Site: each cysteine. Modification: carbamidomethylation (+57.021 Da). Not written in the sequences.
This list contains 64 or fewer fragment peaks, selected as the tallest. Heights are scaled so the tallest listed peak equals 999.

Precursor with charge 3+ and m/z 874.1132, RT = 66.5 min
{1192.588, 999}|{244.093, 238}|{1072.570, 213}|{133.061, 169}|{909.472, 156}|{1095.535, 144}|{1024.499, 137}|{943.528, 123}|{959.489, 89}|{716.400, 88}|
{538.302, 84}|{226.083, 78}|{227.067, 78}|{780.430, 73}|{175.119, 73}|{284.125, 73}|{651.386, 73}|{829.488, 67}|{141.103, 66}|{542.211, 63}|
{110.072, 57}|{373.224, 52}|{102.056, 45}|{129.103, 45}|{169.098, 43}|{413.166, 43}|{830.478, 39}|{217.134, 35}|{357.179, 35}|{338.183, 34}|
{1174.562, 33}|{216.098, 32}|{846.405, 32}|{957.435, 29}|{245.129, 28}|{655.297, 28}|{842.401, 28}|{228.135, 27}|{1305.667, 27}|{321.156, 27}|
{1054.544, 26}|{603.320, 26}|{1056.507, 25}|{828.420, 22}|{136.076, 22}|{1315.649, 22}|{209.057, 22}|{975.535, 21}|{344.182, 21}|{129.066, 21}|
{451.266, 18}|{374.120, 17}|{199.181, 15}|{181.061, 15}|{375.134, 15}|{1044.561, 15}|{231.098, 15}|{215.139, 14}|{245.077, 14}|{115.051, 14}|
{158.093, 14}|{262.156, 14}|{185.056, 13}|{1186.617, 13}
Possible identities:
#1 DQPFKTELINELPADEEISIYR | secure, 99%
Monoisotopic mass: 2619.3068 Da
Explained intensity: 81%
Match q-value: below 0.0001
Precursor neutral mass: 2619.318 Da
Order not shown by the fragments: D1-Q2, P3-E7
Peak annotations:
  102.056 immonium E
  136.076 immonium Y
  141.103 int(PA-CO)
  158.093 y1-NH3
  169.098 int(PA)
  175.119 y1
  216.098 a2
  217.134 int(PF-CO)
  226.083 b2-H2O
  227.067 b2-NH3
  228.135 int(IN)
  231.098 int(TE)
  244.093 b2
  245.077 int(DE)
  245.129 int(PF)
  284.125 int(PAD)
  321.156 y2-NH3
  338.183 y2
  344.182 int(TEL)
  357.179 int(INE)
  373.224 int(PFK)
  374.120 int(DEE)
  413.166 int(PADE)
  451.266 y3
  538.302 y4
  542.211 int(PADEE)
  603.320 int(PFKTE)
  651.386 y5
  655.297 int(PADEEI)
  716.400 int(PFKTEL)
  780.430 y6
  846.405 b7
  909.472 y7
  959.489 b8
  1024.499 y8
  1072.570 b9
  1095.535 y9
  1174.562 y10-H2O
  1186.617 b10
  1192.588 y10
  1305.667 y11
  1315.649 b11

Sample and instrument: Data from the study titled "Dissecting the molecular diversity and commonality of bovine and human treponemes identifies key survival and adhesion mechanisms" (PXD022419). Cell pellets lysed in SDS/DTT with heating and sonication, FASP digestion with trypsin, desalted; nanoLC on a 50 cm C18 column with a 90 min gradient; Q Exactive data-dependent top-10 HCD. Experimental condition: material: cell pellet. Protease: trypsin. The spectra were recorded on Q Exactive.